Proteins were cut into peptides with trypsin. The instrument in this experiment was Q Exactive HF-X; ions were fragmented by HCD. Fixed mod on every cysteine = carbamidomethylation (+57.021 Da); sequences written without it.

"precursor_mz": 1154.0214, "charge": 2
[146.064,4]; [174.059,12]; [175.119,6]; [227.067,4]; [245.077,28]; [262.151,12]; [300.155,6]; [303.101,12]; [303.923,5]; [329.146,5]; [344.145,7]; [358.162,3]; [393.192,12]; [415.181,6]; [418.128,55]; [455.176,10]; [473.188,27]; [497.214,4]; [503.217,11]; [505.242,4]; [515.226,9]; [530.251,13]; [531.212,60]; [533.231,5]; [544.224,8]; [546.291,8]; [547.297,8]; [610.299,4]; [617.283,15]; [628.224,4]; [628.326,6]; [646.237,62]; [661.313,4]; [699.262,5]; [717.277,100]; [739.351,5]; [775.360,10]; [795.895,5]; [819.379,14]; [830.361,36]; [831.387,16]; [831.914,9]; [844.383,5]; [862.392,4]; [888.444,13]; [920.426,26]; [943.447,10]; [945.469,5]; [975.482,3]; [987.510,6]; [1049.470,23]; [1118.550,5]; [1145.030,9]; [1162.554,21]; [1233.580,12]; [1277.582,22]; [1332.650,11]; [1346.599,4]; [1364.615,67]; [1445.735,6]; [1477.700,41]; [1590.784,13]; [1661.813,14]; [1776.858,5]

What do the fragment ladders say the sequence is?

Neutral mass 2306.028 Da (precursor m/z 1154.0214, 2+).

y-ion series, C-terminus onward, starting at 19.018 (water plus a proton):
y1 175.119: +156.101 = R
y2 262.151: +87.032 = S
y3 393.192: +131.041 = M
y4 530.251: +137.059 = H
y5 617.283: +87.032 = S
y7 819.379: +202.096 = a gap that may be A + M, or T + T (this step gives no order)
y8 920.426: +101.047 = T
y9 1049.470: +129.044 = E
y10 1162.554: +113.084 = L/I
y11 1277.582: +115.028 = D
y12 1364.615: +87.033 = S
y13 1477.700: +113.085 = L/I
y14 1590.784: +113.084 = L/I
y15 1661.813: +71.029 = A
y16 1776.858: +115.045 = D
MH+ - last y ion: 530.18 = an open gap

From the N-terminus, the b series, with one proton (1.007) as its origin:
b1 174.059: +173.052 = M with the terminal +42.01
b2 303.101: +129.042 = E
b3 418.128: +115.027 = D
b4 531.212: +113.084 = L/I
b5 646.237: +115.025 = D
b6 717.277: +71.040 = A
b7 830.361: +113.084 = L/I
b8 943.447: +113.086 = L/I

Together the steps give [+42.0106]-MEDLDALLSDLET<202.096>SHMSR, with each open stretch written as its mass. L stands for leucine or isoleucine, which have the same mass.

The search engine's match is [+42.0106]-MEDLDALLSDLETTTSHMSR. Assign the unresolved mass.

202.096 = TT (calculated 202.095)
Peptide mass: 2306.041 Da (calculated).

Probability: 90%
Peak labels: 175.119: y1; 262.151: y2; 393.192: y3; 530.251: y4; 617.283: y5; 819.379: y7; 920.426: y8; 1049.470: y9; 1162.554: y10; 1277.582: y11; 1364.615: y12; 1477.700: y13; 739.351: y13++; 1590.784: y14; 795.895: y14++; 1661.813: y15; 1776.858: y16; 945.469: y17++; 174.059: b1; 303.101: b2; 418.128: b3; 531.212: b4; 646.237: b5; 717.277: b6; 830.361: b7; 943.447: b8; 1346.599: y12-H2O; 628.224: b5-H2O; 699.262: b6-H2O; 146.064: a1; 503.217: a4; 1145.030: p-H2O++; 227.067: int ED-H2O; 245.077: int ED; 300.155: int LDA; 344.145: int DLD; 358.162: int EDL; 415.181: int DLDA; 473.188: int EDLD